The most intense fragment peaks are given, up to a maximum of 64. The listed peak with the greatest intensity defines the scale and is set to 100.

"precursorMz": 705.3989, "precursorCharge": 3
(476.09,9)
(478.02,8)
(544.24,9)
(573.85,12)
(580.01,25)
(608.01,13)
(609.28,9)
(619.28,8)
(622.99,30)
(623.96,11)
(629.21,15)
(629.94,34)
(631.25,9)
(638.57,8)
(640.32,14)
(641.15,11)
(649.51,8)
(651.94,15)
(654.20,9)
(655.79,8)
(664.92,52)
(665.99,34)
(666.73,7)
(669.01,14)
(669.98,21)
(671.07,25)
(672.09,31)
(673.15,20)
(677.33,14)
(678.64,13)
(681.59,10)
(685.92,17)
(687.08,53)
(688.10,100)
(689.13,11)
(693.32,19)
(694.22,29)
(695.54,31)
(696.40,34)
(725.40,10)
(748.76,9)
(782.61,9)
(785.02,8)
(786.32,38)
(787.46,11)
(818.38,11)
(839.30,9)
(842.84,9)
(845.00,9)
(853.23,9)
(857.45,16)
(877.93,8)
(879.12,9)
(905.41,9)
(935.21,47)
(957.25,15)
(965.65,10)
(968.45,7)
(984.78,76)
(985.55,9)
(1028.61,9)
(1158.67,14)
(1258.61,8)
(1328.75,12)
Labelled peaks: 984.78 b21^2+; 664.92 b15^2+; 935.21 b20^2+; 786.32 y7; 672.09 y6; 580.01 b13^2+; 857.45 y8; 629.21 b14^2+; 1158.67 b13; 1328.75 b15; 787.46 y7 isotope; 965.65 y20^2+; 839.30 y8-H2O; 544.24 b12^2+
Leading candidate: IAAGFTTGALAIAVANPTDLVK (60%)
Precursor neutral mass: 2113.175 Da

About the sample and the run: The proteins underwent trypsin digestion. Fragmented by CID. Fragment masses are of low resolution, good to about 0.5 m/z.